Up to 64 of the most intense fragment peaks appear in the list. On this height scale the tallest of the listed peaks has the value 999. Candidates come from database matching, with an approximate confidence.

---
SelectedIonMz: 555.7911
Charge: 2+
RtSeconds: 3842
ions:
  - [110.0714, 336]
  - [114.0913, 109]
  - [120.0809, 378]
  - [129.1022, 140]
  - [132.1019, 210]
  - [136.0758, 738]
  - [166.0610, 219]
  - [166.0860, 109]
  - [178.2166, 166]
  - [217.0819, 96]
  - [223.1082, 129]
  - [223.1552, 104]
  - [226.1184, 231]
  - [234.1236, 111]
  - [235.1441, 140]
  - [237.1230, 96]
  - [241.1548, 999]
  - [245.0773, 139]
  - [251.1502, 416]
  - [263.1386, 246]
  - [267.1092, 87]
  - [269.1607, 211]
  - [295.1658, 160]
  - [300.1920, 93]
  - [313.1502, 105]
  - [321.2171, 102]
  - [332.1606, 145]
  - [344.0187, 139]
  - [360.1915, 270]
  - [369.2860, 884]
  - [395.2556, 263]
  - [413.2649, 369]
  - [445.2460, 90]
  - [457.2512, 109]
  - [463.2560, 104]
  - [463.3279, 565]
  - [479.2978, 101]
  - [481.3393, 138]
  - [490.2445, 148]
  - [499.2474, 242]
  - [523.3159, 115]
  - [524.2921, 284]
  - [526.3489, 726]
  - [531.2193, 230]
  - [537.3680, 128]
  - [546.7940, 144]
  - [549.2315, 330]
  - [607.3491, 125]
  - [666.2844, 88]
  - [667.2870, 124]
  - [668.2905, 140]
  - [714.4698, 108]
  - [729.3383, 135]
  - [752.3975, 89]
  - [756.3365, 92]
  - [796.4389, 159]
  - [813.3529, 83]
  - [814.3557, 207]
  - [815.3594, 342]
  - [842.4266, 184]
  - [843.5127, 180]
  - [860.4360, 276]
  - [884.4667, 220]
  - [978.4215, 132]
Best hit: IHSM[Oxidation]FPLHL
Match confidence: confident
Other candidates: none
Mods: oxidation on M4 | Molecular formula: C52H79N13O12S | Theoretical neutral mass: 1109.5692 Da | Bond coverage: 6 of 8 | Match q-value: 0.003 | Source protein: Serine/threonine-protein phosphatase 6 regulatory ankyrin repeat subunit B (ANKRD44, Q8N8A2) | Residues: 370-378 | Taxon: Homo sapiens | Precursor neutral mass: 1109.568 Da | Stretches of unproven order: S3-F5
Matched peaks:
* 110.0714 = imm(H)
* 114.0913 = y1-H2O
* 120.0809 = imm(F)
* 132.1019 = y1
* 223.1552 = a2
* 251.1502 = b2
* 269.1607 = y2
* 479.2978 = y4
* 490.2445 = b8²⁺
* 499.2474 = y8²⁺
* 729.3383 = b6
* 796.4389 = y7-CH4SO
* 842.4266 = b7
* 860.4360 = y7

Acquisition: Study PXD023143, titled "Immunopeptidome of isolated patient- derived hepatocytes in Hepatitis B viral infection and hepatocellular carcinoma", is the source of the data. Source organism: Homo sapiens. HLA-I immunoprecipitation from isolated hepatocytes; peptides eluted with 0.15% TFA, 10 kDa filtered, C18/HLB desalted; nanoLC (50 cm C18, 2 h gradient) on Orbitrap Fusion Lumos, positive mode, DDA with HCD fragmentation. No protease digestion was performed before the peptides were measured. Data were collected with HCD fragmentation on Orbitrap Fusion Lumos.